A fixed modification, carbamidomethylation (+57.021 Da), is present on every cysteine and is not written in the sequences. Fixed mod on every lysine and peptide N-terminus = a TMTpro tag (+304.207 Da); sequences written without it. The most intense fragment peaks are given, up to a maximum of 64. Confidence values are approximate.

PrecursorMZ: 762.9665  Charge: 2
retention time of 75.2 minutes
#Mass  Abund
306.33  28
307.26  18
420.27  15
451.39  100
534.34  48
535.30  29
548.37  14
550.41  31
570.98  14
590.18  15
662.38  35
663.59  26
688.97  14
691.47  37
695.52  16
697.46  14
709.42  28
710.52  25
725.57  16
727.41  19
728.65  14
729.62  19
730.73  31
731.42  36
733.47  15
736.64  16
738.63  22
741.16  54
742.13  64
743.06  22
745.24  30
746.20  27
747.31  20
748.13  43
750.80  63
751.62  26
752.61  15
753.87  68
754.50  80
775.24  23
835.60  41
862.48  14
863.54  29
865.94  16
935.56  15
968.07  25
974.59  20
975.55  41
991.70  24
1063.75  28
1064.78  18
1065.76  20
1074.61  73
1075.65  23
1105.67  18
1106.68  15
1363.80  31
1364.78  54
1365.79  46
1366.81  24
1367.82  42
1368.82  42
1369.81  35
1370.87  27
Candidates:
- NDQLSLVK (99%)
Theoretical neutral mass: 1523.9168 Da | Precursor error: +1.1 ppm | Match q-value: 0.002 | Source protein: GRIP and coiled-coil domain-containing protein 2 (Gcc2, D3ZZL9) | Residues: 931-938 | Organism: Rattus norvegicus | Stretches of unproven order: L4-S5
Explained peaks: 451.39 is y1 | 534.34 is b2 | 550.41 is y2 | 662.38 is b3 | 733.47 is y4-NH3 | 753.87 is precursor-H2O++ | 862.48 is b5 | 863.54 is y5 | 975.55 is b6 | 991.70 is y6 | 1074.61 is b7 | 1075.65 is b7 isotope | 1106.68 is y7

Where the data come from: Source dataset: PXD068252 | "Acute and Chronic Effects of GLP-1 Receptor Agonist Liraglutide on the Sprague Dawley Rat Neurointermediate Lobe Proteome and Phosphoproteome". Organism: Rattus norvegicus. Sample conditions: material: neurointermediate lobe of pituitary; strain: Sprague Dawley; fraction: 10. The proteins were cleaved with trypsin. MS instrument: Orbitrap Fusion Lumos | fragmentation: CID. Fragment m/z values are accurate only to about 0.5.